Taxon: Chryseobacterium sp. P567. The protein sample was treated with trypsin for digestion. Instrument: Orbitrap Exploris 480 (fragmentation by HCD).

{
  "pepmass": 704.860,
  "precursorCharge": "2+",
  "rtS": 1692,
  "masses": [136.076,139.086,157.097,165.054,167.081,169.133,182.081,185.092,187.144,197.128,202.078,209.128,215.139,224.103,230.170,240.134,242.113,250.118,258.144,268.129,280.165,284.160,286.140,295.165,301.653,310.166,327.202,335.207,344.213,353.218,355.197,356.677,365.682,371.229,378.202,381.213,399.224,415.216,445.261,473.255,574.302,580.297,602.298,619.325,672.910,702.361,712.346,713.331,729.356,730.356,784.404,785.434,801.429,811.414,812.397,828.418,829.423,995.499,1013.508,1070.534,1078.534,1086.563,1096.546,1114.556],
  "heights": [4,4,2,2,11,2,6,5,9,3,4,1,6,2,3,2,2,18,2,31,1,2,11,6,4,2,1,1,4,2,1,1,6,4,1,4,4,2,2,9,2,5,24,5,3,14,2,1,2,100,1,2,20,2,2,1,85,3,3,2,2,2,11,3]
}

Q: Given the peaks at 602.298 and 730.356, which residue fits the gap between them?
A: For a gap of 128.058, the match is glutamine (Q), with residue mass 128.059.

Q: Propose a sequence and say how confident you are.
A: [+229.1629]-NEEQVPSTLY, 0.99

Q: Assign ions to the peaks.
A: imm(Y) 136.08 | internal-PS-CO 157.10 | internal-PS-H2O 167.08 | internal-VP-CO 169.13 | y1 182.08 | internal-PS 185.09 | internal-TL-CO 187.14 | internal-VP 197.13 | internal-TL 215.14 | cleaved tag 230.17 | internal-PST-H2O 268.13 | internal-VPS 284.16 | internal-PST 286.14 | y2 295.17 | b1 344.21 | y3-H2O 378.20 | internal-PSTL 399.22 | a2 445.26 | b2 473.26 | a3 574.30 | y5 580.30 | b3 602.30 | a4 702.36 | b4-H2O 712.35 | b4-NH3 713.33 | b4 730.36 | a5 801.43 | b5-H2O 811.41 | b5-NH3 812.40 | b5 829.42 | b7-H2O 995.50 | b7 1013.51 | a8 1086.56 | b8-H2O 1096.55 | b8 1114.56

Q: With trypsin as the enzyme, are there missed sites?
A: No.

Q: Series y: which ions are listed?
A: y1, y2 and y5.